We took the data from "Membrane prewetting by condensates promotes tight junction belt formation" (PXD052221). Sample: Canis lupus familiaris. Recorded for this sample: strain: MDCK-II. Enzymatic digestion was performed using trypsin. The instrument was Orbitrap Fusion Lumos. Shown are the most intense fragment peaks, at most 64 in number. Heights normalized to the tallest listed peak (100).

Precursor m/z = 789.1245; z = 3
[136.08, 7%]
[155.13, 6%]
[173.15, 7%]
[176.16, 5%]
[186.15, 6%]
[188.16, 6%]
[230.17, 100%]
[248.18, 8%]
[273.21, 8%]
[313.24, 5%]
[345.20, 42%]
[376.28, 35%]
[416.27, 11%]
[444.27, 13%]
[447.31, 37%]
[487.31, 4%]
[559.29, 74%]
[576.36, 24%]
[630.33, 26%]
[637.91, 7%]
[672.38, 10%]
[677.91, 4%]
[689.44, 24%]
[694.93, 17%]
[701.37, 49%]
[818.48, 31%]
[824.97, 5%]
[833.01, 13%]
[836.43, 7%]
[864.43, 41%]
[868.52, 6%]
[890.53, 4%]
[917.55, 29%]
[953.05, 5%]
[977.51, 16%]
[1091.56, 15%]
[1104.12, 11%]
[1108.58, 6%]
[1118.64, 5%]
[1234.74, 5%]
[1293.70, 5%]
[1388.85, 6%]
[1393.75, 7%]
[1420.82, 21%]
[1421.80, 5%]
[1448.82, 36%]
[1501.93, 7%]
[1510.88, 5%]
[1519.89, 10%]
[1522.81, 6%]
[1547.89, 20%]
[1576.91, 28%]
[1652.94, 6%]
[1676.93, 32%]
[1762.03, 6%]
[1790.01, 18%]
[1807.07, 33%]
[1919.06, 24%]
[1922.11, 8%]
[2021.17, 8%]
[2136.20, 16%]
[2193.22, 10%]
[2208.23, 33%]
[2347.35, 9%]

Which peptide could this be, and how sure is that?
[+229.1629]-DVDAAYLNK[+229.1629]VELEAK[+229.1629] [0.99]

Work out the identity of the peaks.
136.08: imm(Y)
230.17: whole tag
345.20: b1
376.28: y1
416.27: a2
444.27: b2
447.31: y2
559.29: b3
576.36: y3
630.33: b4
637.91: y7++
689.44: y4
694.93: y8++
701.37: b5
818.48: y5
833.01: y10++
836.43: a6
864.43: b6
868.52: y11++
917.55: y6
953.05: y13-NH3++
977.51: b7
1091.56: b8
1388.85: y8
1420.82: a9
1448.82: b9
1501.93: y9
1519.89: a10
1547.89: b10
1676.93: b11
1790.01: b12
1807.07: y12
1919.06: b13
1922.11: y13
2021.17: y14

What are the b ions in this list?
b1, b2, b3, b4, b5, b6, b7, b8, b9, b10, b11, b12 and b13.